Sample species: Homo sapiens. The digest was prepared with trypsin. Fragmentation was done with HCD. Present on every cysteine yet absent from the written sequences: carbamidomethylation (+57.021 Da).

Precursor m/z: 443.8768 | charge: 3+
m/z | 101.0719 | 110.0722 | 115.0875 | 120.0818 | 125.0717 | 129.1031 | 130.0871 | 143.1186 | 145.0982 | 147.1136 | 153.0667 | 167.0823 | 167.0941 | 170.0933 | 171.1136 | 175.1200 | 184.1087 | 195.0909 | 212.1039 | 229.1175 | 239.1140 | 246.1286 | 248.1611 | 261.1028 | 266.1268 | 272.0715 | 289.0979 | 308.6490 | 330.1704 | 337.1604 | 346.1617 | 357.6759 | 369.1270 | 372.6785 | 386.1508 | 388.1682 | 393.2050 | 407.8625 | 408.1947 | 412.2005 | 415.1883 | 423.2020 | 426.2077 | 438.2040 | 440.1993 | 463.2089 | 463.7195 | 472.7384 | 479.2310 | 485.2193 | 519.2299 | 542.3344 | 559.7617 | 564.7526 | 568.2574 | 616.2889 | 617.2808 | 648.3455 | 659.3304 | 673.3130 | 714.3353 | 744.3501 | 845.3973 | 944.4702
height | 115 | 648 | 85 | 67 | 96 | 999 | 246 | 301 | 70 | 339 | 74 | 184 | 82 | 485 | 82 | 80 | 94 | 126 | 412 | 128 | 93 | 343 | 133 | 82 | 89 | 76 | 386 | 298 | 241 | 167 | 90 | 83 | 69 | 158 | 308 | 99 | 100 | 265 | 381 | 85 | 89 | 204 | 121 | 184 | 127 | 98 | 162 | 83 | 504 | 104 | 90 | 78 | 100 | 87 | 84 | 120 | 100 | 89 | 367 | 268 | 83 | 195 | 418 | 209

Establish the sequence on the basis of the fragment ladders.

Converting the precursor at m/z 443.8768 (3+) to neutral mass gives 1328.609 Da.

y series (read from the C-terminus; start 19.018, water plus a proton):
y1 147.1136: +128.0958 = K
y2 248.1611: +101.0475 = T
y3 408.1947: +160.0336 = C(+57.02)
y4 479.2310: +71.0363 = A
y5 616.2889: +137.0579 = H
y6 673.3130: +57.0241 = G
y7 744.3501: +71.0371 = A
y8 845.3973: +101.0472 = T
y9 944.4702: +99.0729 = V
How far from the last y ion to MH+? 385.15 = an open gap

Take a proton (1.007) as the start and read the b series from the N-terminus:
b 386.1508: +385.1435 = an open gap
b 485.2193: +99.0685 = V
b 714.3353: +229.1160 = a mass that would fit Q + T

These singly charged ions give only part of the sequence: <gap 385.1435>VTAGHACTK.

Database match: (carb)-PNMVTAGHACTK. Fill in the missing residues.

385.1435: (carb)-PNM, 385.142 by calculation
Peptide mass: 1328.597 Da (calculated).

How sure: 0.99
Peaks accounted for: 110.0722 = H immonium | 129.1031 = y1-H2O | 130.0871 = y1-NH3 | 147.1136 = y1 | 167.0941 = internal-GH-CO | 195.0909 = internal-GH | 248.1611 = y2 | 266.1268 = internal-AGH | 308.6490 = y5++ | 337.1604 = y6++ | 369.1270 = b3-NH3 | 372.6785 = y7++ | 386.1508 = b3 | 408.1947 = y3 | 423.2020 = y8++ | 438.2040 = prec-NH3+++ | 472.7384 = y9++ | 479.2310 = y4 | 485.2193 = b4 | 568.2574 = b5-H2O | 616.2889 = y5 | 673.3130 = y6 | 714.3353 = b7 | 744.3501 = y7 | 845.3973 = y8 | 944.4702 = y9